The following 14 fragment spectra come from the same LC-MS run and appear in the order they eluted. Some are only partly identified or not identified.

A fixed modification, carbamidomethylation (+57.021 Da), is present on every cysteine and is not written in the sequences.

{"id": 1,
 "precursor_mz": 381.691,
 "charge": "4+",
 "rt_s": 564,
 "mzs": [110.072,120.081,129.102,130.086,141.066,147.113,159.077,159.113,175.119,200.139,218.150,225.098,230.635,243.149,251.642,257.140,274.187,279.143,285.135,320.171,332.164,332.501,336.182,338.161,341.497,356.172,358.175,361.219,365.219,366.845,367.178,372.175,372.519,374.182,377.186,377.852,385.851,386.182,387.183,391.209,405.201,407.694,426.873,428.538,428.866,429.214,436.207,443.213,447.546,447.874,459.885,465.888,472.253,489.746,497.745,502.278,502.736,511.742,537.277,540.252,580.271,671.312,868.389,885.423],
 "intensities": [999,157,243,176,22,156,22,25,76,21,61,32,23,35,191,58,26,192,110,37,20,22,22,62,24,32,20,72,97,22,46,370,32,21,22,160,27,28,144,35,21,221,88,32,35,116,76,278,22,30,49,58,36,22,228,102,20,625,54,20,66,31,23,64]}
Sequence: not identified

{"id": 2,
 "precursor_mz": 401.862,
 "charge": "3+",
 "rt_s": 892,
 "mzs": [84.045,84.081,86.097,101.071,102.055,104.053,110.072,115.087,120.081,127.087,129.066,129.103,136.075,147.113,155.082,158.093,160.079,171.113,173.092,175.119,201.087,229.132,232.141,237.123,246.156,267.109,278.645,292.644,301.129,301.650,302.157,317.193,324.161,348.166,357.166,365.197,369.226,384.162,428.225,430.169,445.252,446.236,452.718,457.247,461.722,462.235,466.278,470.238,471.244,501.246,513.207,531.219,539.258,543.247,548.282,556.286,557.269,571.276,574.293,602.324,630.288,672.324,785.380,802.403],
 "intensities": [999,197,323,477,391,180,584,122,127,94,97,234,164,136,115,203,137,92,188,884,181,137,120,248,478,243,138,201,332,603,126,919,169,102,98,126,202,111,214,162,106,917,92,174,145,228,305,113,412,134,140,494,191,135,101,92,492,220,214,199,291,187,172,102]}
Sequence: TYHEVQQ[+0.9840]AAR
Assignment confidence: 0.85
Could also be: TYHEVQ[+0.9840]QAAR (0.10)
Same sequence; the site is what is uncertain.
Fragment assignments, assuming the first: 84.045 immonium E-H2O, 101.071 immonium Q, 102.055 immonium E, 110.072 immonium H, 136.075 immonium Y, 158.093 y1-NH3, 173.092 int(Q[+0.9840]A-CO), 175.119 y1, 201.087 int(Q[+0.9840]A), 229.132 y2-NH3, 237.123 a2, 246.156 y2, 267.109 int(HE), 301.129 int(YH), 317.193 y3, 428.225 y4-H2O, 430.169 int(YHE), 446.236 y4, 461.722 y8-NH3 2+, 470.238 y8 2+, 513.207 b4-H2O, 531.219 b4, 557.269 y5-NH3, 574.293 y5, 630.288 b5, 785.380 y7-NH3, 802.403 y7

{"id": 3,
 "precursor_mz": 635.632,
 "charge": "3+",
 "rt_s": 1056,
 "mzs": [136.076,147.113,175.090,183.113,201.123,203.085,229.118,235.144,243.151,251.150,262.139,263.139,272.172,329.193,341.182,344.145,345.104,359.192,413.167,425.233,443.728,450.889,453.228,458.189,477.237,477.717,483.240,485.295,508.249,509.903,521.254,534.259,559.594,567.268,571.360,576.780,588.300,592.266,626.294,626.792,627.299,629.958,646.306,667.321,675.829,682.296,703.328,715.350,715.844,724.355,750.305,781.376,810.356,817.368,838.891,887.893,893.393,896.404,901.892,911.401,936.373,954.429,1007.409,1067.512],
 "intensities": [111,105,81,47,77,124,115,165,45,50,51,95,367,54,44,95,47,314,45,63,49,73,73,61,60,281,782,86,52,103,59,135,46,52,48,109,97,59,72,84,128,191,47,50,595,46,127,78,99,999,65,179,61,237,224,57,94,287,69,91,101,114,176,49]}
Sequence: none found

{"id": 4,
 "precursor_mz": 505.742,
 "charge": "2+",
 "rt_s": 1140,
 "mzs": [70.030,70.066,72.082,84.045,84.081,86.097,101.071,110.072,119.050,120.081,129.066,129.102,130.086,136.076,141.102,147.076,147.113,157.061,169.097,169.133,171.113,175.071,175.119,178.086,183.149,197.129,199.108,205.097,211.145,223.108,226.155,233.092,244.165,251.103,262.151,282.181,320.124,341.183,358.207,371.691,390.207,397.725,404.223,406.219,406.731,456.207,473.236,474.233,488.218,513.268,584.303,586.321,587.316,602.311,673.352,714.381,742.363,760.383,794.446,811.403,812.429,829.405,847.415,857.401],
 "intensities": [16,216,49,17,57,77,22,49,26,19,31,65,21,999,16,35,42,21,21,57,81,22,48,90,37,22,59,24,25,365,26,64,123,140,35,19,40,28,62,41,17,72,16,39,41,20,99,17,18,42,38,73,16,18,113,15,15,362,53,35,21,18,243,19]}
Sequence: no reliable match

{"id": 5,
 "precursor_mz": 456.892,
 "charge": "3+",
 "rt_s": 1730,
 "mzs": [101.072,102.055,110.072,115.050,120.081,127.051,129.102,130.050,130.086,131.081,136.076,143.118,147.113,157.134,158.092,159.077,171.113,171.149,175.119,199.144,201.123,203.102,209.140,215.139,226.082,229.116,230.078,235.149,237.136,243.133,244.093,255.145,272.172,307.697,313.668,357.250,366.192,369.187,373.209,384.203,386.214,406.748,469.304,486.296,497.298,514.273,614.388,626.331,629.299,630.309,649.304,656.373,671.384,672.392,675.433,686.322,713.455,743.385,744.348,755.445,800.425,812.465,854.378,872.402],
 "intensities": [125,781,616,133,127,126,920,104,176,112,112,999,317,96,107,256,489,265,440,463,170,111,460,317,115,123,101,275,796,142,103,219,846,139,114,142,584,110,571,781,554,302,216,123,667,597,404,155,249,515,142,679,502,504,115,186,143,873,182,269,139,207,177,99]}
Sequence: HVFVE[+14.0157]GGDQNPR
Assignment confidence: 0.80
Fragment assignments: 101.072 immonium Q, 110.072 immonium H, 120.081 immonium F, 158.092 y1-NH3, 175.119 y1, 209.140 a2, 230.078 int(GGD), 237.136 b2, 255.145 y2-NH3, 272.172 y2, 313.668 b5 2+, 366.192 b3-H2O, 369.187 y3-NH3, 384.203 b3, 386.214 y3, 514.273 y4, 626.331 b5, 629.299 y5, 686.322 y6

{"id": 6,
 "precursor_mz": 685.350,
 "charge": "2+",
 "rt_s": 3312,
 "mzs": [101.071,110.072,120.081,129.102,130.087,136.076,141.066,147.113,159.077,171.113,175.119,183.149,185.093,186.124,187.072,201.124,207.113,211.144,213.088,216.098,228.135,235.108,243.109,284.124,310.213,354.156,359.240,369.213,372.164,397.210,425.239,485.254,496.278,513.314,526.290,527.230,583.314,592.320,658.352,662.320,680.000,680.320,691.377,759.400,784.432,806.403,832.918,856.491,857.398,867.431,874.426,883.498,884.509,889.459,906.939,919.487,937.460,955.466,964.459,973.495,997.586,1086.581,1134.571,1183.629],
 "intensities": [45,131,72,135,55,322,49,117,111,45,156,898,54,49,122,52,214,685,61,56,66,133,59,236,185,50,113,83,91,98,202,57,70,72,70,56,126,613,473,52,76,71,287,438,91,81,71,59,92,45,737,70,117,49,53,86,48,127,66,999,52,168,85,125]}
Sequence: YASGALDPQFATK isolated at M+1
Assignment confidence: 0.60
Fragment assignments: 101.071 immonium Q, 120.081 immonium F, 129.102 y1-H2O, 130.087 y1-NH3, 136.076 immonium Y, 147.113 y1, 207.113 a2, 216.098 int(ASG), 235.108 b2, 397.210 int(ALDP), 691.377 y6, 806.403 y7, 919.487 y8, 973.495 y9-NH3, 1134.571 y11

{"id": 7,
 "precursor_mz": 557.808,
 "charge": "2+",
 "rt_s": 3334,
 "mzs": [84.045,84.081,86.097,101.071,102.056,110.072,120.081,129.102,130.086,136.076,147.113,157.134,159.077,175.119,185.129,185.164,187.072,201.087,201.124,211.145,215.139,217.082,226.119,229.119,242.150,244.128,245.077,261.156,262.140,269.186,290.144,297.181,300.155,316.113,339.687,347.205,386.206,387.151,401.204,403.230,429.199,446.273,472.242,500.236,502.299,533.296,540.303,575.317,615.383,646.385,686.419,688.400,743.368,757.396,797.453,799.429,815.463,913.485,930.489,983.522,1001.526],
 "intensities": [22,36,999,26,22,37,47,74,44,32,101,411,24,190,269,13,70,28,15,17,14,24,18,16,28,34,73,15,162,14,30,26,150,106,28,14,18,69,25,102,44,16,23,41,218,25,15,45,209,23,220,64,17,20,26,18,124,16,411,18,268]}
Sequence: not identified

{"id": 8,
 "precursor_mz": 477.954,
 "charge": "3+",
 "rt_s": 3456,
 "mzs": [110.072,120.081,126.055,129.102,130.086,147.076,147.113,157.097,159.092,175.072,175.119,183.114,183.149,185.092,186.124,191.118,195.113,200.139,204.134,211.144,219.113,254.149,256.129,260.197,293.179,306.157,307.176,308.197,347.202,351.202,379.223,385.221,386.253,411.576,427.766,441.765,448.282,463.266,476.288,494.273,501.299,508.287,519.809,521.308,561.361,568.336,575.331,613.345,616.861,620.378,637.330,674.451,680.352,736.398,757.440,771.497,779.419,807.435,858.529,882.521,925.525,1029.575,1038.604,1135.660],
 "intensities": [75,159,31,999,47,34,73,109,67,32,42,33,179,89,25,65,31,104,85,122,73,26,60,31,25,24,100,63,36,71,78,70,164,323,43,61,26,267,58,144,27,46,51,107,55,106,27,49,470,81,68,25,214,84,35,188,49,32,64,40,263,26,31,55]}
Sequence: AKPPLPAHVGLFGK
Assignment confidence: 0.99
Fragment assignments: 110.072 immonium H, 120.081 immonium F, 129.102 y1-H2O, 130.086 y1-NH3, 147.113 y1, 183.114 b2-NH3, 186.124 y2-H2O, 200.139 b2, 204.134 y2, 306.157 int(PAH), 308.197 int(PPL), 351.202 y3, 379.223 y7 2+, 411.576 y12 3+, 463.266 y9 2+, 476.288 int(PPLPA), 519.809 y10 2+, 521.308 y5, 568.336 y11 2+, 575.331 int(PAHVGL), 613.345 int(PPLPAH), 616.861 y12 2+, 620.378 y6, 757.440 y7, 925.525 y9, 1038.604 y10, 1135.660 y11

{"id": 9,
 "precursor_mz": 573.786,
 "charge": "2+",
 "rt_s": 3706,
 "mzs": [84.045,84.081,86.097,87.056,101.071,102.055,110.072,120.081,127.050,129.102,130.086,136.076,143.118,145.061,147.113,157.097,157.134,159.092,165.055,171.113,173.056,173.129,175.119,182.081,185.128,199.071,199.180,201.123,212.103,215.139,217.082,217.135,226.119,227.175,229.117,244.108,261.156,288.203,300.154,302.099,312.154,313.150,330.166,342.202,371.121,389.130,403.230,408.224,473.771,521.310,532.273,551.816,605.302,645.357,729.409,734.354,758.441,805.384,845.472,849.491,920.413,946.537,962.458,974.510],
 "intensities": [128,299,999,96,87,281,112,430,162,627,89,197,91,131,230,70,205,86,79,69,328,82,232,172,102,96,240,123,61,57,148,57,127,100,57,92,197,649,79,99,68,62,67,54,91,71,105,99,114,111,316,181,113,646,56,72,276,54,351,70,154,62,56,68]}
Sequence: unassigned

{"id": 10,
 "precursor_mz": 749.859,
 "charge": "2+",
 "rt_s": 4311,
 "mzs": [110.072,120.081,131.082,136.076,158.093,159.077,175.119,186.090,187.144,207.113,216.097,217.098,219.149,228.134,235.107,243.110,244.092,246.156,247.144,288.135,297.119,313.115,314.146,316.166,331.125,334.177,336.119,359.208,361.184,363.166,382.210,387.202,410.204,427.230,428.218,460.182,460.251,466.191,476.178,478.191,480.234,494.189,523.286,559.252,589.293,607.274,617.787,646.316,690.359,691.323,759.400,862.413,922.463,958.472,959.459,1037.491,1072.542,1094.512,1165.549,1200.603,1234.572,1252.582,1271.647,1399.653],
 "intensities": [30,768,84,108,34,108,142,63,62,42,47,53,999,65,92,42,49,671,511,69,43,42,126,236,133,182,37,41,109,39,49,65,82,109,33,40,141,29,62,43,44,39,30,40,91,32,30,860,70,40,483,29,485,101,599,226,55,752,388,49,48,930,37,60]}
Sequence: no confident match

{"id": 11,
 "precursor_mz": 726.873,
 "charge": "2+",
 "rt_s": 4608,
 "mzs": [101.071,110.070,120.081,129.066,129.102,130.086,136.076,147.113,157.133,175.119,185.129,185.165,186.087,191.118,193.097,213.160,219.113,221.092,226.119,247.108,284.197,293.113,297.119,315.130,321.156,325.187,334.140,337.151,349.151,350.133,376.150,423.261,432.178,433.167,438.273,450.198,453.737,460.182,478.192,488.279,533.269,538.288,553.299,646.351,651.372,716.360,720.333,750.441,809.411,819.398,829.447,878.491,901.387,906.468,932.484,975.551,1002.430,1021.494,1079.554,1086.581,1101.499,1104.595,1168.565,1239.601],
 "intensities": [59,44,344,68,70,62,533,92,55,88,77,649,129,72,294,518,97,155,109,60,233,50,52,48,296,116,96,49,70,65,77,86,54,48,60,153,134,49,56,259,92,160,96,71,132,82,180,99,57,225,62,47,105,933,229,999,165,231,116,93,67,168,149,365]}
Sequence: VIAFDPYLTQER isolated at M+1
Assignment confidence: 0.90
Fragment assignments: 101.071 immonium Q, 120.081 immonium F, 136.076 immonium Y, 157.133 int(IA-CO), 175.119 y1, 185.129 int(IA), 185.165 a2, 191.118 int(AF-CO), 213.160 b2, 219.113 int(AF), 284.197 b3, 334.140 int(AFD), 376.150 int(DPY), 453.737 y7 2+, 533.269 y4, 646.351 y5, 809.411 y6, 906.468 y7, 1021.494 y8, 1168.565 y9, 1239.601 y10

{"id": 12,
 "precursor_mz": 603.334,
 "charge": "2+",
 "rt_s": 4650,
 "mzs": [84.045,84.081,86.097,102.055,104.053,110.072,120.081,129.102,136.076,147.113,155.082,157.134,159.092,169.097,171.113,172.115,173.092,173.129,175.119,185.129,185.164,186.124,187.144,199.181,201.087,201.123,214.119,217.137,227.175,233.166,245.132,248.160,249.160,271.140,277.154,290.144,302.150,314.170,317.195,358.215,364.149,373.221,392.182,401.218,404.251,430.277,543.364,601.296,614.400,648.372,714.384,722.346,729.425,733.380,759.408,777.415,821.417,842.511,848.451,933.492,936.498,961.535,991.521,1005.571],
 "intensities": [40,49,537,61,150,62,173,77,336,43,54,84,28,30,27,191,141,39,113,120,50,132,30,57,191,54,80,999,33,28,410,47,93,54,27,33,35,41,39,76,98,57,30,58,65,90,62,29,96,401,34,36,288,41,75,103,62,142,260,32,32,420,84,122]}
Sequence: MILAQ[+0.9840]PFGVTK
Assignment confidence: 0.99
Fragment assignments: 84.081 immonium K-NH3, 86.097 immonium L/I, 104.053 immonium M, 120.081 immonium F, 129.102 y1-H2O, 147.113 y1, 157.134 int(LA-CO), 173.092 int(AQ[+0.9840]-CO), 173.129 int(VT-CO), 185.129 int(LA), 199.181 int(IL-CO), 201.087 int(AQ[+0.9840]), 201.123 int(VT), 217.137 a2, 227.175 int(IL), 245.132 b2, 248.160 y2, 302.150 int(PFG), 314.170 int(LAQ[+0.9840]), 358.215 b3, 401.218 int(PFGV), 404.251 y4, 648.372 y6, 759.408 y7-H2O, 777.415 y7, 848.451 y8, 961.535 y9

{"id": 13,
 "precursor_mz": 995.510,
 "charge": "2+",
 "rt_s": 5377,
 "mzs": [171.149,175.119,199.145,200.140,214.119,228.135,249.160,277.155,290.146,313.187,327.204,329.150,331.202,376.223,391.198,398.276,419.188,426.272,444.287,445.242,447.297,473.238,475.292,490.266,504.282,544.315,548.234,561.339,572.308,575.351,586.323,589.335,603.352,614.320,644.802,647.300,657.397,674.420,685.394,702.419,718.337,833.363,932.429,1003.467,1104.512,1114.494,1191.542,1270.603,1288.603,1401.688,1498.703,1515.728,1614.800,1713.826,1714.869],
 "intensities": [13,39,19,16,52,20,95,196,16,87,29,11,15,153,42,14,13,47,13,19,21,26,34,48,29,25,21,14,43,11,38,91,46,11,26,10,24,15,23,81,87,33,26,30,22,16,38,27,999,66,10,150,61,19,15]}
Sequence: unassigned

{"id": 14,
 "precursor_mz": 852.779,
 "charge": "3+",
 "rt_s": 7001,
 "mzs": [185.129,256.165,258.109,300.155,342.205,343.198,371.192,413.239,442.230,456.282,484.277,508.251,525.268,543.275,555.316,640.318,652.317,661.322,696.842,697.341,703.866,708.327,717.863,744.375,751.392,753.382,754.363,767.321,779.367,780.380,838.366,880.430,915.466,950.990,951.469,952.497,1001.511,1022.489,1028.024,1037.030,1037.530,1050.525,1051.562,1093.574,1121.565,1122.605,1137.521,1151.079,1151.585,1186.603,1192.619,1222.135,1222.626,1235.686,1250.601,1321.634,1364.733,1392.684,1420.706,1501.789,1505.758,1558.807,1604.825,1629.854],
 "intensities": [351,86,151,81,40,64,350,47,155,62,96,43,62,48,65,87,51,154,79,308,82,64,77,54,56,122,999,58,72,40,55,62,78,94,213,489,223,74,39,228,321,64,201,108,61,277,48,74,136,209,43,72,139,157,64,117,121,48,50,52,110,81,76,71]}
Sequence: no reliable match

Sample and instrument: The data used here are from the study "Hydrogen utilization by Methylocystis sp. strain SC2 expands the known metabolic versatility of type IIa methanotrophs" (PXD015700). The origin of the sample is Methylocystis hydrogenophila. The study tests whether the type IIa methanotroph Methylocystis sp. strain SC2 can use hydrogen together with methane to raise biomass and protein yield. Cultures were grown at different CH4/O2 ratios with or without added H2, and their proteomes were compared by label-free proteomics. Recorded for this sample: strain: SC2; material: cells. Cleaved with trypsin. Instrument = Q Exactive.